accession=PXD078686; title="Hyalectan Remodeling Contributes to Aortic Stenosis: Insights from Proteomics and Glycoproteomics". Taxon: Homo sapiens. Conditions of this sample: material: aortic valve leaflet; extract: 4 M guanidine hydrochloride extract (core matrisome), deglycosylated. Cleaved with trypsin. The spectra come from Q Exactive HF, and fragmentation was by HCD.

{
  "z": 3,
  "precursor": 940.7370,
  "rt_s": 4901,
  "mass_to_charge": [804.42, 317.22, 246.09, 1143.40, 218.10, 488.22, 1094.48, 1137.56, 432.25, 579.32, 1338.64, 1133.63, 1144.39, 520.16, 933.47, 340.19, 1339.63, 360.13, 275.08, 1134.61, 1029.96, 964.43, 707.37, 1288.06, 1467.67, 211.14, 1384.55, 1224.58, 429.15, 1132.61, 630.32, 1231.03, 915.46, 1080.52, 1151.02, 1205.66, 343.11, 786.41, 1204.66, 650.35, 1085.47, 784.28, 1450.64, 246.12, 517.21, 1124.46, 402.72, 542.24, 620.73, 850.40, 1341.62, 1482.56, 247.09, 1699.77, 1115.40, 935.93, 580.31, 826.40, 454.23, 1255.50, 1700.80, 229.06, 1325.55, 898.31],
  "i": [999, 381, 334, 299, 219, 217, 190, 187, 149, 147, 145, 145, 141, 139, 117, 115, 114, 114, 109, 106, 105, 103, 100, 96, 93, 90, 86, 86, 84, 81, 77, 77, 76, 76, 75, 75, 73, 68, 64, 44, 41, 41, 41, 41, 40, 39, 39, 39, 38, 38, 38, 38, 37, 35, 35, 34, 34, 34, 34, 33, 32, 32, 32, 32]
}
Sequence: NMNC[Carbamidomethyl]IEMGGNPLENSGFEPGAFDGLK plus a sodium ion in place of a proton (+21.982 Da), site not determined
Match confidence: 90%
Observed mass: 2819.189 Da
Peak labels: 211.14 = PL internal, 218.10 = a2, 229.06 = b2-NH3, 246.09 = b2, 247.09 = NC[Carbamidomethyl]-CO internal, 275.08 = NC[Carbamidomethyl] internal, 317.22 = y3, 343.11 = b3-NH3, 360.13 = b3, 402.72 = y8^2, 432.25 = y4, 488.22 = PGAFD internal, 517.21 = NC[Carbamidomethyl]IE internal, 520.16 = b4, 579.32 = y5, 650.35 = y6, 707.37 = y7, 786.41 = y8-H2O, 804.42 = y8, 850.40 = y16^2, 915.46 = y9-H2O, 933.47 = y9, 935.93 = y18^2, 964.43 = y19^2, 1029.96 = y20^2, 1080.52 = y10, 1085.47 = y21-H2O^2, 1094.48 = y21^2, 1137.56 = y11, 1151.02 = y22^2, 1224.58 = y12, 1231.03 = y23^2, 1288.06 = y24^2, 1338.64 = y13, 1482.56 = b13, 1699.77 = y16